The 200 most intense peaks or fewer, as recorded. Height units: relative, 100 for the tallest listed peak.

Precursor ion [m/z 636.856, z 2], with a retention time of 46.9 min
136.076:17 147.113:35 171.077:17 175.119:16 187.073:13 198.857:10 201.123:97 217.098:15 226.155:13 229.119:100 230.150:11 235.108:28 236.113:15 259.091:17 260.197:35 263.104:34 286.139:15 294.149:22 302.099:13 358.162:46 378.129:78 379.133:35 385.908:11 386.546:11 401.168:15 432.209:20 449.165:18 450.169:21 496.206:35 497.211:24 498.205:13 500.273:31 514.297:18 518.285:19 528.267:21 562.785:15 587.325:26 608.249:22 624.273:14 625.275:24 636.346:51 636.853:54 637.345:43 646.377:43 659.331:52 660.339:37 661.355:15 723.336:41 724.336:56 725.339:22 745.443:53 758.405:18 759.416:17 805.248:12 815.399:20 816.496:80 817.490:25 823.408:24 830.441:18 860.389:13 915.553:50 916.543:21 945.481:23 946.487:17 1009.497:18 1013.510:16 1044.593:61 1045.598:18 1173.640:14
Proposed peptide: VEEVAVKEEIK [99%]
Modified residues: none; Monoisotopic mass: 1271.6973 Da; Protein: Neurofilament medium polypeptide (Nefm, P08553); Location: 586-596; Observed mass: 1271.697 Da; Stretches of unproven order: V4-A5
Fragment ions: 147.113 y1, 201.123 a2, 229.119 b2, 259.091 int(EE), 260.197 y2, 358.162 b3, 500.273 y4-H2O, 518.285 y4, 528.267 b5, 587.325 y10^2, 636.853 parent^2, 646.377 y5, 745.443 y6, 915.553 y8, 1013.510 b9, 1044.593 y9, 1045.598 y9 isotope, 1173.640 y10
Another precursor seems to contribute: FDDAVVQSDM[Oxidation]K, 2+, precursor 635.78. Ions: 263.104 b2, 294.149 y2, 378.129 b3, 449.165 b4, 496.206 y4, 723.336 y6

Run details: Sample origin: Mus musculus. Cleavage enzyme: trypsin. MS/MS on Orbitrap Exploris 480, fragmentation by HCD.